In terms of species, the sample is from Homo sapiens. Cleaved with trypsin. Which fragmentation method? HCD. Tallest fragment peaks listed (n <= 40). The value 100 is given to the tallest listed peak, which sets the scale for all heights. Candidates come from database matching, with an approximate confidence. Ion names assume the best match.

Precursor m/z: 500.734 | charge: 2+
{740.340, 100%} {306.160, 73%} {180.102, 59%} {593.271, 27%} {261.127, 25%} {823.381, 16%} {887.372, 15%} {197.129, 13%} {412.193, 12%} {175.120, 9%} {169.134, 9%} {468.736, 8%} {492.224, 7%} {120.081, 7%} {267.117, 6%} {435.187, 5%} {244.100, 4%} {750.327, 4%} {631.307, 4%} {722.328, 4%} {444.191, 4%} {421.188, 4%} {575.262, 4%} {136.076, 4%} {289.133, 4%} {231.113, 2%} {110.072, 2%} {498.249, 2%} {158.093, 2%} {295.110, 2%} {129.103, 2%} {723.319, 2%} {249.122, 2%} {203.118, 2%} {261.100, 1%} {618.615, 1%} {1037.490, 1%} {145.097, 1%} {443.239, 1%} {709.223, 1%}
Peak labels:
m/z 120.081: Imm-F
m/z 158.093: y1-17
m/z 175.120: y1
m/z 197.129: b2-64
m/z 231.113: int(FT-18)
m/z 249.122: int(FT)
m/z 261.127: b2
m/z 267.117: int(M[Oxidation]F-28)
m/z 289.133: y2-17
m/z 295.110: int(M[Oxidation]F)
m/z 306.160: y2
m/z 412.193: y7-64^2
m/z 421.188: y3
m/z 435.187: y7-18^2
m/z 444.191: y7^2
m/z 468.736: precursor-64^2
m/z 492.224: y4
m/z 575.262: y5-18
m/z 593.271: y5
m/z 631.307: b6-64
m/z 722.328: y6-18
m/z 723.319: y6-17
m/z 740.340: y6
m/z 823.381: y7-64
m/z 887.372: y7
Likeliest peptide: IM[Oxidation]FTADMR (prob. 99%)
Mods: oxidation on M2
Molecular formula: C42H69N11O13S2
Calculated monoisotopic mass: 999.4518 Da
Bond coverage: 7 of 7
Source protein: Kelch-like protein 15 (KLHL15, Q96M94)
Location: 58-65
Order not shown by the fragments: none